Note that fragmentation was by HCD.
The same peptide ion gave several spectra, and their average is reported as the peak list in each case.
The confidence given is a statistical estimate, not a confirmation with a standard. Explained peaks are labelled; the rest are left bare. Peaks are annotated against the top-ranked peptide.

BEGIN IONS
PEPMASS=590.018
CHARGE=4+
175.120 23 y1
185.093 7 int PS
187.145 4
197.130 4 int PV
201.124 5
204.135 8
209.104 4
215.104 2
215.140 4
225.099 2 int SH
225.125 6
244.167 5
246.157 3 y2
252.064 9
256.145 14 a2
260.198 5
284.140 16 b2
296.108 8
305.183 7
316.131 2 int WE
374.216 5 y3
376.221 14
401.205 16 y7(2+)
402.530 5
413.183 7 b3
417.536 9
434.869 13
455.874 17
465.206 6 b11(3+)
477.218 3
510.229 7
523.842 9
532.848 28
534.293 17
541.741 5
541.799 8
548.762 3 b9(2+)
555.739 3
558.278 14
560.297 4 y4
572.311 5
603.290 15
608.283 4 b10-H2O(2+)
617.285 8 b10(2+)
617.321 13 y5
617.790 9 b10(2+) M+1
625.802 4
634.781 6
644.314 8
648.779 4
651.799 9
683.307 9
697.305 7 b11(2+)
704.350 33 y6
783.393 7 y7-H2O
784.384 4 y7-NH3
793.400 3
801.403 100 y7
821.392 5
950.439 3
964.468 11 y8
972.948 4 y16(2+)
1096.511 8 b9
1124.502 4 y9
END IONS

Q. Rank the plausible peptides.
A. PWEPVRDESHC[+57.0215]YPSGWQAR (99%)

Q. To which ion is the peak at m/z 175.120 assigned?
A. The m/z 175.120 peak is y1, meaning the last residue (R), charge 1+.

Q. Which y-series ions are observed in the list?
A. y1, y2, y3, y4, y5, y6, y7, y8, y9 and y16.

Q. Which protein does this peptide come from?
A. [Ribosomal protein uS5]-alanine N-acetyltransferase (rimJ, P0A948), residues 44 to 62.

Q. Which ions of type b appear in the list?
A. b2, b3, b9, b10 and b11.